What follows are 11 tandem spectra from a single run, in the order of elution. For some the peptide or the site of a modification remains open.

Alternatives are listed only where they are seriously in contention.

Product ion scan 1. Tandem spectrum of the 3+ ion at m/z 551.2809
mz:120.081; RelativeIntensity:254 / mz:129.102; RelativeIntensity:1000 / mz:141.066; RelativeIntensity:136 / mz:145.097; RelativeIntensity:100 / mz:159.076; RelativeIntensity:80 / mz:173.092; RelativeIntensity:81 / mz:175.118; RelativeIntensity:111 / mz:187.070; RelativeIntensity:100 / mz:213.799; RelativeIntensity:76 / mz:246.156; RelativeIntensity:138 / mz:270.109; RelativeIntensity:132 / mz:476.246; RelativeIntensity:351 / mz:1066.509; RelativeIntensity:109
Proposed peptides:
- ADTAVKDAEFKTEAR | high
Precursor mass error: -0.3 ppm
Assigned peaks:
- 175.118: y1
- 246.156: y2
- 476.246: y4
- 1066.509: y9
- 187.070: b2
- 270.109: b3-H2O
- 159.076: a2
- 145.097: int TA-CO
- 173.092: int TA
- 120.081: imm(F)

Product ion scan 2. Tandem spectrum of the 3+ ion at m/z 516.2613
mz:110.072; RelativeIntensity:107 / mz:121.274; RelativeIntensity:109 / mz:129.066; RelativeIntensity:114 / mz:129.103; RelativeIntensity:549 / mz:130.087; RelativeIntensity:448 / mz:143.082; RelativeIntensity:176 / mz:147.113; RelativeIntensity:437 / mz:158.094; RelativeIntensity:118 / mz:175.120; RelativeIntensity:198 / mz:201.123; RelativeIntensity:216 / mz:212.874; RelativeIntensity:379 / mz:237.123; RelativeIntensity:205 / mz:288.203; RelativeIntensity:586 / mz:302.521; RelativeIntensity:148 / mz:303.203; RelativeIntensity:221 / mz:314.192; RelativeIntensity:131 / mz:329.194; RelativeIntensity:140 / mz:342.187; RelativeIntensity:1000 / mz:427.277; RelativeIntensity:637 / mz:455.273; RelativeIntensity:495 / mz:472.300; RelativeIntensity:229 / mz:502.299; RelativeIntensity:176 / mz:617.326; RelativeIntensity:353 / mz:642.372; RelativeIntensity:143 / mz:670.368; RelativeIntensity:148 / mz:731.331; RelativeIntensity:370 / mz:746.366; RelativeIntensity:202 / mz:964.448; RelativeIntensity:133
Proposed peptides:
- RGQIQSMEDAQGVK | very high
Precursor mass error: +3.3 ppm
Assigned peaks:
- 147.113: y1
- 303.203: y3
- 502.299: y5
- 617.326: y6
- 746.366: y7
- 964.448: y9
- 342.187: b3
- 455.273: b4
- 670.368: b6
- 129.103: y1-H2O
- 130.087: y1-NH3
- 314.192: a3
- 427.277: a4
- 642.372: a6

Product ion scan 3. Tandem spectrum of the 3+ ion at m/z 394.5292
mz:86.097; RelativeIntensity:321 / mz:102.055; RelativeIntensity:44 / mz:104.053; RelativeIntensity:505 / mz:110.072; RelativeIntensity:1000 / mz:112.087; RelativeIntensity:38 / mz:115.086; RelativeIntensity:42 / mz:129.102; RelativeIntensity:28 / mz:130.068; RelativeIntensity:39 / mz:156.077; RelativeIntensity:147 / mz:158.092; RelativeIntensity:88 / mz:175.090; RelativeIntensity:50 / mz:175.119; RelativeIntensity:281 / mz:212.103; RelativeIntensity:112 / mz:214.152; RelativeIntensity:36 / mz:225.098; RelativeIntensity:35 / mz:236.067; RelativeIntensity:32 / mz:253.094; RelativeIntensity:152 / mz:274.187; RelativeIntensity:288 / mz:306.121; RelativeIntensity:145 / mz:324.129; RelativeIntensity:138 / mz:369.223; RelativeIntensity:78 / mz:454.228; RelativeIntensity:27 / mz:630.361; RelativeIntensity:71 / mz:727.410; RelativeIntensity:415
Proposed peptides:
- MADHPNIEVR | high
Precursor mass error: -0.1 ppm
Assigned peaks:
- 175.119: y1
- 274.187: y2
- 630.361: y5
- 727.410: y6
- 158.092: y1-NH3
- 175.090: a2
- 212.103: int PN
- 225.098: int DH-CO
- 253.094: int DH
- 324.129: int ADH
- 454.228: int PNIE
- 86.097: imm(L/I)
- 102.055: imm(E)
- 104.053: imm(M)
- 110.072: imm(H)
- 112.087: imm(R-NH3)

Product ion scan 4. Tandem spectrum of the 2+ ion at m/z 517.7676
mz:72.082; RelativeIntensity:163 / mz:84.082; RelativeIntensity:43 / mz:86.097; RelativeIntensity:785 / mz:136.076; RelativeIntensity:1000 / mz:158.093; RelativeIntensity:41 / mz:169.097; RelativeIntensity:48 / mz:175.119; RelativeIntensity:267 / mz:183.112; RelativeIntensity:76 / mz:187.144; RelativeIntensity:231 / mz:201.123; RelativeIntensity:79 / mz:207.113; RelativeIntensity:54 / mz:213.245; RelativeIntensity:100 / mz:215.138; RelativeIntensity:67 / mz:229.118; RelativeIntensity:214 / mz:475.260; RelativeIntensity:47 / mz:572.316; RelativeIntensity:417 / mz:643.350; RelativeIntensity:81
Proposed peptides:
- LDYAPAGATR | very high
Precursor mass error: +1.3 ppm
Assigned peaks:
- 175.119: y1
- 475.260: y5
- 572.316: y6
- 643.350: y7
- 229.118: b2
- 158.093: y1-NH3
- 201.123: a2
- 169.097: int AP
- 86.097: imm(L/I)
- 136.076: imm(Y)

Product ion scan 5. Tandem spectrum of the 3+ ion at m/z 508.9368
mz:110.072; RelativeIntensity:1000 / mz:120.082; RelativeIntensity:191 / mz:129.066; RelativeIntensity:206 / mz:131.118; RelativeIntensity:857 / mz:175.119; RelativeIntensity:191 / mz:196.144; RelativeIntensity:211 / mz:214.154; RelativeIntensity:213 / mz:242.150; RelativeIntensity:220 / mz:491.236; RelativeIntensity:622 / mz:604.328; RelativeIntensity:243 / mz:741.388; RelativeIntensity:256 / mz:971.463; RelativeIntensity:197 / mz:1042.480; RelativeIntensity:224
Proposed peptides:
- LQQLATEHLMGARG | high
Precursor mass error: +0.5 ppm
Assigned peaks:
- 491.236: y5
- 604.328: y6
- 741.388: y7
- 971.463: y9
- 242.150: b2
- 214.154: a2
- 129.066: int GA
- 110.072: imm(H)

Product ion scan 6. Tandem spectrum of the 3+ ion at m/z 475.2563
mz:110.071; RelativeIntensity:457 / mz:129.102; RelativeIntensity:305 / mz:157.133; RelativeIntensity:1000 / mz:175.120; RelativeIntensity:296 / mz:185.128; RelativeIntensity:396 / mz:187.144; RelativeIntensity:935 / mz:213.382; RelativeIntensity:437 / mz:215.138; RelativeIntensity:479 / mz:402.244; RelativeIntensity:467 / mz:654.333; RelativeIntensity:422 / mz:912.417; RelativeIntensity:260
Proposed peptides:
- LATLLEEHDGAVR | high
Precursor mass error: +0.3 ppm
Assigned peaks:
- 175.120: y1
- 402.244: y4
- 654.333: y6
- 912.417: y8
- 185.128: b2
- 157.133: a2
- 187.144: int TL-CO
- 215.138: int TL
- 110.071: imm(H)

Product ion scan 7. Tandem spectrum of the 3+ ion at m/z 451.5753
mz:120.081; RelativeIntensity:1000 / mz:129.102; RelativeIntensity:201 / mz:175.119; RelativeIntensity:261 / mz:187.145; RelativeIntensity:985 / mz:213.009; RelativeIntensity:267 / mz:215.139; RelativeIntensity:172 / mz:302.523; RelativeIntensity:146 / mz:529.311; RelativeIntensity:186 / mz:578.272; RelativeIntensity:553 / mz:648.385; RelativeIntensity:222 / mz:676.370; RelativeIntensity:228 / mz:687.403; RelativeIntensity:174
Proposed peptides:
- RTSIAFVGGMSAR | high
Precursor mass error: +0.8 ppm
Assigned peaks:
- 175.119: y1
- 578.272: y6
- 529.311: b5
- 676.370: b6
- 648.385: a6
- 120.081: imm(F)

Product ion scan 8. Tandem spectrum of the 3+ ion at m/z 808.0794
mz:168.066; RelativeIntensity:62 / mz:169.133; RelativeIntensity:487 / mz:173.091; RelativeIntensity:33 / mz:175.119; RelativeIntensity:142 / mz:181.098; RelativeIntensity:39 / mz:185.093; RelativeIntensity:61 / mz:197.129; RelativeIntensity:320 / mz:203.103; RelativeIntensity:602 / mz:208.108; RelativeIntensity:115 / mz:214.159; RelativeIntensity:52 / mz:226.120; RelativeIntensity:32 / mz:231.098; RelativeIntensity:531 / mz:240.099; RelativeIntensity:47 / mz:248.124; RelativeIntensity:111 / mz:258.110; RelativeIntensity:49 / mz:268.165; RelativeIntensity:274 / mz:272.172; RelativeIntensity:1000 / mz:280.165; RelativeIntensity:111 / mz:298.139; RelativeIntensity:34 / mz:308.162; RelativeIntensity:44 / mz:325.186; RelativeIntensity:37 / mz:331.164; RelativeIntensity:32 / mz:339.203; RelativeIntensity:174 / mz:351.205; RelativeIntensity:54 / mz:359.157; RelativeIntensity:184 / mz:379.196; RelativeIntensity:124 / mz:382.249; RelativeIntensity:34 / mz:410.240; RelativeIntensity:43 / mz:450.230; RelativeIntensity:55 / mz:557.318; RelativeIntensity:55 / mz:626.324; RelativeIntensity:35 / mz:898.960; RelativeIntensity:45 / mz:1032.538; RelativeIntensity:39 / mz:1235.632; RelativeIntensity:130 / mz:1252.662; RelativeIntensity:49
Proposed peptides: unassigned

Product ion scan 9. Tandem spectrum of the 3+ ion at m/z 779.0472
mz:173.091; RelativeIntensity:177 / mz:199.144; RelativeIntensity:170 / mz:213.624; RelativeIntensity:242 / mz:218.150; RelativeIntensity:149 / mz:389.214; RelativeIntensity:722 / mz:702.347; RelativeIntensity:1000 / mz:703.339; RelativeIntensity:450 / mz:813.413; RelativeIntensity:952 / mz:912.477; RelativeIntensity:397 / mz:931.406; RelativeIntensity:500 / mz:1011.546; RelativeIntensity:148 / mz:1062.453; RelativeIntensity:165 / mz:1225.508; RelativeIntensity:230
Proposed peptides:
- TAGKDPATAVVVYMGGDPTDGNAK | high
Precursor mass error: +1.5 ppm
Assigned peaks:
- 218.150: y2
- 389.214: y4
- 702.347: y7
- 931.406: y10
- 1062.453: y11
- 1225.508: y12
- 173.091: b2
- 813.413: b9
- 912.477: b10
- 1011.546: b11
- 199.144: int VV

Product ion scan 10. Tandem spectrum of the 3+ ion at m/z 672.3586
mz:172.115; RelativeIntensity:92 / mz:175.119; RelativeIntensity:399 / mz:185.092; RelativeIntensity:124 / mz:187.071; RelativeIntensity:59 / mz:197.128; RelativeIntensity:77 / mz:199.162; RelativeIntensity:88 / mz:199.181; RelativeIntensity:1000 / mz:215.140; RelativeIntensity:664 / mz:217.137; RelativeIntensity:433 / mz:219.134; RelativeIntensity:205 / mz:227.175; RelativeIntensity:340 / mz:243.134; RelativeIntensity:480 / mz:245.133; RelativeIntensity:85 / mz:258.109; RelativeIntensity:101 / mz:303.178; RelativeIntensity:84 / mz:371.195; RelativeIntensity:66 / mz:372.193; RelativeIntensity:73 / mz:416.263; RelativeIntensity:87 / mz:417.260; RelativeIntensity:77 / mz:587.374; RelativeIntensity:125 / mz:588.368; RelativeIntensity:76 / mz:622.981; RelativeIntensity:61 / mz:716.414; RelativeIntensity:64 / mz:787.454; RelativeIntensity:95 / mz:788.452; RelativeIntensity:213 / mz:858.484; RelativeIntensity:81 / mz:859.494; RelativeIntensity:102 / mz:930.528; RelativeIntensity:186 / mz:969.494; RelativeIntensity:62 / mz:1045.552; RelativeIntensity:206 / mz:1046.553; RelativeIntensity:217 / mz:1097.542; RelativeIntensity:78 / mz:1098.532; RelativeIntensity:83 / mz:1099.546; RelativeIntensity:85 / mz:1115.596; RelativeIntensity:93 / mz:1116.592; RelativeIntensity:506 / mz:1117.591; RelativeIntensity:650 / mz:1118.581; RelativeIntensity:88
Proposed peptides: not identified

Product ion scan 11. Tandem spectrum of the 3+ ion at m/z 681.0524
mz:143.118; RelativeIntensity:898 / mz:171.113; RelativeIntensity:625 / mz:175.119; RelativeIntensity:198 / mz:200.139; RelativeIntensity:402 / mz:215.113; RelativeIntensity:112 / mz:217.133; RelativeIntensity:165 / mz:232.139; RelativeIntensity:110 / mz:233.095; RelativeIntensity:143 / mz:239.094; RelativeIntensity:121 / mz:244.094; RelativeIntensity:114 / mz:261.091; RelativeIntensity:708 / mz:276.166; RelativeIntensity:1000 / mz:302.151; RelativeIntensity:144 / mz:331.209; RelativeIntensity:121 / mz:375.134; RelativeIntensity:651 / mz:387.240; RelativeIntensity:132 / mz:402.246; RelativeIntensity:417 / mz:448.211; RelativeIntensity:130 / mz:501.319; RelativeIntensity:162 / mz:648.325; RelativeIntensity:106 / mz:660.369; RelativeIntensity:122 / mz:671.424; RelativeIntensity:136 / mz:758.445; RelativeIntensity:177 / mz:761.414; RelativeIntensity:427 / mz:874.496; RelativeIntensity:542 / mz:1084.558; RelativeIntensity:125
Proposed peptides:
- AVEPFGIKELAQSGLVAVGR | high
Precursor mass error: -0.7 ppm
Assigned peaks:
- 175.119: y1
- 232.139: y2
- 331.209: y3
- 402.246: y4
- 501.319: y5
- 671.424: y7
- 758.445: y8
- 171.113: b2
- 215.113: y2-NH3
- 143.118: a2
- 302.151: int PFG
Likely co-fragmented peptide: MENILTVIGDTR (2+), giving b2 261.091, y2 276.166, b3 375.134, y4 448.211, y6 660.369, y7 761.414, y8 874.496

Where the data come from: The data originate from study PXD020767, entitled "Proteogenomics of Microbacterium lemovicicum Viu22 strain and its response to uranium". Species: Microbacterium sp. LEw-1055. Conditions of this sample: strain: Viu22. The proteins were cleaved with trypsin. Data were collected on Q Exactive HF.